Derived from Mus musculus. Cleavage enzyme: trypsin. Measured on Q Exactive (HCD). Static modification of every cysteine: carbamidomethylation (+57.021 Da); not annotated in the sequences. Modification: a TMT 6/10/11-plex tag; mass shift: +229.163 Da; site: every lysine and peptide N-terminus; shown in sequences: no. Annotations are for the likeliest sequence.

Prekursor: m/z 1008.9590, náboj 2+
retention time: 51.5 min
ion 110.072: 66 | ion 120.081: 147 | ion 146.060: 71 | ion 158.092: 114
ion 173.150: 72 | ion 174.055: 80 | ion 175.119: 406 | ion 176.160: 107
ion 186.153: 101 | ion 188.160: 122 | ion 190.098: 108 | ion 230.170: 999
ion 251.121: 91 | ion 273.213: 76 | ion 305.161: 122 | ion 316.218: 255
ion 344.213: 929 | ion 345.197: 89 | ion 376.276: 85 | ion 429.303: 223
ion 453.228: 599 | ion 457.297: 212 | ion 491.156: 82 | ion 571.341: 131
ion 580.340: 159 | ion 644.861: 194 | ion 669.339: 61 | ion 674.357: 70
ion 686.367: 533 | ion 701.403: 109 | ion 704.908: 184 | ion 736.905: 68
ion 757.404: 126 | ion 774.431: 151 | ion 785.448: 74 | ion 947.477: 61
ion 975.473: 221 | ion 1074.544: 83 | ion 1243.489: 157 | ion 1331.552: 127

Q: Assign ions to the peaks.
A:
intact tag	230.170
b1	344.213
y3	453.228
b4	686.367
y1	175.119
a1	316.218
a2	429.303
b6	975.473
b2	457.297
y9-NH3	1243.489
immonium F	120.081
b3	571.341
y10	1331.552
b5	757.404
y2-NH3	305.161
y1-NH3	158.092
b7	1074.544
int CTND	491.156
a6	947.477
b4-NH3	669.339

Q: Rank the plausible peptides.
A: NINDAW(+31.99)VCTNDMFR - 90%